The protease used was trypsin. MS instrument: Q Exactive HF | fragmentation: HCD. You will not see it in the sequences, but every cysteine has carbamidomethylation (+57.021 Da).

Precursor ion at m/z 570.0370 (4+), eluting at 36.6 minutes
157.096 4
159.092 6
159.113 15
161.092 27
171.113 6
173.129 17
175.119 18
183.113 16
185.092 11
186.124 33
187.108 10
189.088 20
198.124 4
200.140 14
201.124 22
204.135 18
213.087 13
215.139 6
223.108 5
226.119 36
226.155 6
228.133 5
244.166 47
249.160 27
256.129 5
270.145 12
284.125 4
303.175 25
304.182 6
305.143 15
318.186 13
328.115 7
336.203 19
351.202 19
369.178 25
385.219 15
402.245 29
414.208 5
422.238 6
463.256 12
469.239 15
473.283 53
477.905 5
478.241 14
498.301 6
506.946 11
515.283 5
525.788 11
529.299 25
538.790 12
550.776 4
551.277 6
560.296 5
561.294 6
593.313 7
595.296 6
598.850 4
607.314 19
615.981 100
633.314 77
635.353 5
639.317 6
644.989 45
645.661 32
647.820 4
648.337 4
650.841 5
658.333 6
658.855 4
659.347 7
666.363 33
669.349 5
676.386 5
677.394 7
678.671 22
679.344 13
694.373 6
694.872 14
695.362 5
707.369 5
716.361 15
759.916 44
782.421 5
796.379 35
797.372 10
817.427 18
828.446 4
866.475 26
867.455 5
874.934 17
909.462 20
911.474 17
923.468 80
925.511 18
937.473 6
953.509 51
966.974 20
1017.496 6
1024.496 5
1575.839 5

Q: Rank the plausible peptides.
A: GSVTSPDDLRKPDIYCAVAGR
Confidence: 0.99

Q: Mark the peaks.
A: y1 +R 175.12, y3 +AG 303.18, y4 +V 402.25, y5 +A 473.28, y6 +C 633.31, y7 +Y 796.38, y8 +I 909.46, y9 +D 1024.50, y13^2 759.92, y13^3 506.95, y14^2 +D 817.43, y15^2 +D 874.93, y16^2 +P 923.47, y16^3 615.98, y17^2 +S 966.97, y17^3 644.99, y18^2 +T 1017.50, y18^3 678.67, y4-17 385.22, y12-18^2 694.37, b3-18 226.12, internal-SP-28 157.10, internal-SV-28 159.11, internal-TS-28 161.09, internal-AV 171.11, internal-VT-28 173.13, internal-VT-18 183.11, internal-SP 185.09, internal-SV 187.11, internal-TS 189.09, internal-VT 201.12, internal-PD 213.09, internal-KP 226.16, internal-VAG 228.13, internal-PDD 328.12